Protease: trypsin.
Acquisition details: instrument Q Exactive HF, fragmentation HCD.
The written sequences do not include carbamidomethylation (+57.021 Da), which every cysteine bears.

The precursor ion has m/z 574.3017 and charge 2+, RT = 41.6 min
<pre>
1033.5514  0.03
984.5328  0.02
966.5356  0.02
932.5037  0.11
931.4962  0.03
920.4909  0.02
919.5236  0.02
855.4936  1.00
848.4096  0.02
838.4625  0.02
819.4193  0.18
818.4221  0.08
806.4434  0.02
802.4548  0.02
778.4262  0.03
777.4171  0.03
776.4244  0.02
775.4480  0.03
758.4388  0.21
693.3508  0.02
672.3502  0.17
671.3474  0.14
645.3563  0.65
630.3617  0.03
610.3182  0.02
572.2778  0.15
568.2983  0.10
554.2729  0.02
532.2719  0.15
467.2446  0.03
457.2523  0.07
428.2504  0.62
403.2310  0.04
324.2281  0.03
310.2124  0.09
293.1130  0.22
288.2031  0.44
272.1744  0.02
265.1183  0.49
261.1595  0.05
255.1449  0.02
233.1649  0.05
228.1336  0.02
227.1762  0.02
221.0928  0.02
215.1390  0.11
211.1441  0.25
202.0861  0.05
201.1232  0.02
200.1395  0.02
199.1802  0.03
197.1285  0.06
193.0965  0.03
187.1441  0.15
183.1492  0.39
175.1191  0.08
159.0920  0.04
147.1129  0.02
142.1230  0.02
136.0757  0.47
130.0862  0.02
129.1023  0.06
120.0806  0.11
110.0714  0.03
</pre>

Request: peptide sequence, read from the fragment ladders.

Neutral mass 1146.589 Da (precursor m/z 574.3017, 2+).

y ions in order from the C-terminus, measured from water plus a proton (19.018):
y1 175.1191: +156.1013 = R
y2 288.2031: +113.0840 = L/I
y3 403.2310: +115.0279 = D
y4 532.2719: +129.0409 = E
y5 645.3563: +113.0844 = L/I
y6 758.4388: +113.0825 = L/I
y7 855.4936: +97.0548 = P
y8 984.5328: +129.0392 = E
What is left from the last y ion to MH+: 163.06 = Y

Peptide match YEPIIEDLR; calc. mass 1146.592 Da. Telling L from I takes more than these masses.

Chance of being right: 99%
Annotated peaks:
175.1191 y1
288.2031 y2
403.2310 y3
532.2719 y4
645.3563 y5
758.4388 y6
855.4936 y7
428.2504 y7 2+
984.5328 y8
293.1130 b2
838.4625 y7-NH3
265.1183 a2
183.1492 PI-CO internal
199.1802 II-CO internal
211.1441 PI internal
227.1762 II internal
324.2281 PII internal
568.2983 PIIED internal
136.0757 immonium Y